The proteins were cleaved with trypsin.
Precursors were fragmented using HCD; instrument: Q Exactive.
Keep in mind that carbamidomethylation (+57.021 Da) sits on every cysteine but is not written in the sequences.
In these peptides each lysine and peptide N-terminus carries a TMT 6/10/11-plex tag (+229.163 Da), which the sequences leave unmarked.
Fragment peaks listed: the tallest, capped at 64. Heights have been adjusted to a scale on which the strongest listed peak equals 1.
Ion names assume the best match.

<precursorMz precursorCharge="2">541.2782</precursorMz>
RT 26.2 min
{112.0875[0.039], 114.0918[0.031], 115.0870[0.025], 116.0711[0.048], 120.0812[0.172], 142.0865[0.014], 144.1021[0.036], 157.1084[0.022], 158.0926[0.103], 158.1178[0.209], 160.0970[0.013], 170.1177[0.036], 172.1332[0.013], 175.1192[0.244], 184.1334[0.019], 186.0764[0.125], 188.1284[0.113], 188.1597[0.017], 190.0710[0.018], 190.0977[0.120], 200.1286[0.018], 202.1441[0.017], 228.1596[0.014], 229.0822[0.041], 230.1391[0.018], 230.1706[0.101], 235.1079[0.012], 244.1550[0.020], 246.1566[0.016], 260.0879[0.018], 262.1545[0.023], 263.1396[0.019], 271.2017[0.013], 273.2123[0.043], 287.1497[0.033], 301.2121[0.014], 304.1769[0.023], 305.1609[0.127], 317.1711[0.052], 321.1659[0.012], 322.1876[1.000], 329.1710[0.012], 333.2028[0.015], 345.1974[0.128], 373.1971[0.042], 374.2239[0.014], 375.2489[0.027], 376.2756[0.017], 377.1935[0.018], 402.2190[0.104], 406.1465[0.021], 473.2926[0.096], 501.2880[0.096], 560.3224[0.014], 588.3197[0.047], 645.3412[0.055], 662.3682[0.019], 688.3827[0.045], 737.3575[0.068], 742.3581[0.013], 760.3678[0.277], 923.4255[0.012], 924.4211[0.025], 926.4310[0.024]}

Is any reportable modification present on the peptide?
Modifications to report: none.

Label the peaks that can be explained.
112.0875 is immonium R-NH3, 120.0812 is immonium F, 157.1084 is y1-H2O, 158.0926 is y1-NH3, 175.1192 is y1, 230.1706 is tag ion, 260.0879 is internal-SGD, 304.1769 is y2-H2O, 305.1609 is y2-NH3, 322.1876 is y2, 345.1974 is b1, 374.2239 is a2, 402.2190 is b2, 473.2926 is a3, 501.2880 is b3, 560.3224 is a4, 588.3197 is b4, 645.3412 is b5, 737.3575 is y7, 742.3581 is b6-H2O, 760.3678 is b6

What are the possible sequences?
DGVSGDFR (prob. 99%)

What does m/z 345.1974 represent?
At m/z 345.1974 the ion is b1, which denotes the first residue (D), charge 1+.

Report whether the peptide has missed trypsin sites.
No missed sites.

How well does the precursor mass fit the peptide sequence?
Computed m/z 541.2774, giving +1.4 ppm error.

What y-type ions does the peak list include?
y1, y2 and y7.